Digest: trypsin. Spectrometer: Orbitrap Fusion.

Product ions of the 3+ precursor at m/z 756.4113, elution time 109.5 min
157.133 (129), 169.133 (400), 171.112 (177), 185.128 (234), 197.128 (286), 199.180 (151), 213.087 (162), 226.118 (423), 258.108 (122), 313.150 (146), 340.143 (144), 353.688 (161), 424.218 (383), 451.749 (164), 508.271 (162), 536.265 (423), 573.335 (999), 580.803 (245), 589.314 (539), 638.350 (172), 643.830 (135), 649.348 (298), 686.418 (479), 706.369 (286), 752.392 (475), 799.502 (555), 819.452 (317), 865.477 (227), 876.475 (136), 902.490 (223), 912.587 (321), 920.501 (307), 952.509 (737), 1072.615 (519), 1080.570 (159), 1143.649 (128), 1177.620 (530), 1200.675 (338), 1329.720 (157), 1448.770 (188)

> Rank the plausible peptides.
* GIPVMAHIGLTPQSINTLGGYK, probability 99%

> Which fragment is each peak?
y4 (424.218), y6 (638.350), y7 (752.392), y8 (865.477), y9 (952.509), y10 (1080.570), y11 (1177.620), y11²⁺ (589.314), y14 (1448.770), b2 (171.112), b7 (706.369), b7²⁺ (353.688), b8 (819.452), b9 (876.475), y11-NH3²⁺ (580.803), internal-PV-CO (169.133), internal-PV (197.128), internal-PQ (226.118), internal-PQS (313.150), internal-MAH (340.143), internal-PVMAH (536.265), internal-PVMAHI (649.348)

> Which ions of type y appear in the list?
y4, y6, y7, y8, y9, y10, y11 and y14.

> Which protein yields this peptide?
3-methyl-2-oxobutanoate hydroxymethyltransferase (panB, Q5LWP5, Ruegeria pomeroyi), residues 136 to 157.

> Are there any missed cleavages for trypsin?
It has none.